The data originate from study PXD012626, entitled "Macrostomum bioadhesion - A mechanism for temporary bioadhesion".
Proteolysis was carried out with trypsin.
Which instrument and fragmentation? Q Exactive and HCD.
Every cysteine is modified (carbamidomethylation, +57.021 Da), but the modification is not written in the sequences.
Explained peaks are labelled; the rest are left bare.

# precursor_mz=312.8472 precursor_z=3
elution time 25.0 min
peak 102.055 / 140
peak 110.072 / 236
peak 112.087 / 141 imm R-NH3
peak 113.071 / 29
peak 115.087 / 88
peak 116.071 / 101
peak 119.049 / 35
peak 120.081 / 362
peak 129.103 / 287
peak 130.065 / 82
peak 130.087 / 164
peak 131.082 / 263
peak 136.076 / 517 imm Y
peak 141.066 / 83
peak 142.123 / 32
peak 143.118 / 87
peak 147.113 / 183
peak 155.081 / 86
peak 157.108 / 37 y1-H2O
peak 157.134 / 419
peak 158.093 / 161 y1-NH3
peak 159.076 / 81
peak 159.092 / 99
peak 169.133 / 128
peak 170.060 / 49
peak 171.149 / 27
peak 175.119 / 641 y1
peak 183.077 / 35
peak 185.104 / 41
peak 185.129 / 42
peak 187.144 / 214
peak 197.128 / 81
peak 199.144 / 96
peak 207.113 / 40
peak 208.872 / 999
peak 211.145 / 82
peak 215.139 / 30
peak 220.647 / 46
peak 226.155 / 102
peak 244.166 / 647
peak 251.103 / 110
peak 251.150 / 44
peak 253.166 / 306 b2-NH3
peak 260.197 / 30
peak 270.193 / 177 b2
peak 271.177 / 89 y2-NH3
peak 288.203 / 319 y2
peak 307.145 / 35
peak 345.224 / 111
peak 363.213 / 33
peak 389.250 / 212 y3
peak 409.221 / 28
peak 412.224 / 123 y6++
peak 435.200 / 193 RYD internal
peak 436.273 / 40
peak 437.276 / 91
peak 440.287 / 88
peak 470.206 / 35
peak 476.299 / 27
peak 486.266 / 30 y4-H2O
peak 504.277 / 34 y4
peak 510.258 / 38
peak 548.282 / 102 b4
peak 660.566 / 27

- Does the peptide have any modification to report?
  Nope.

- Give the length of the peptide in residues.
  7 residues in total.

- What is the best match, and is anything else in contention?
  1) IRYDTLR, probability 0.99

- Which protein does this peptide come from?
  Tektin (A0A1I8GGS5), residues 290 to 296; number of other genes with the same peptide: 3.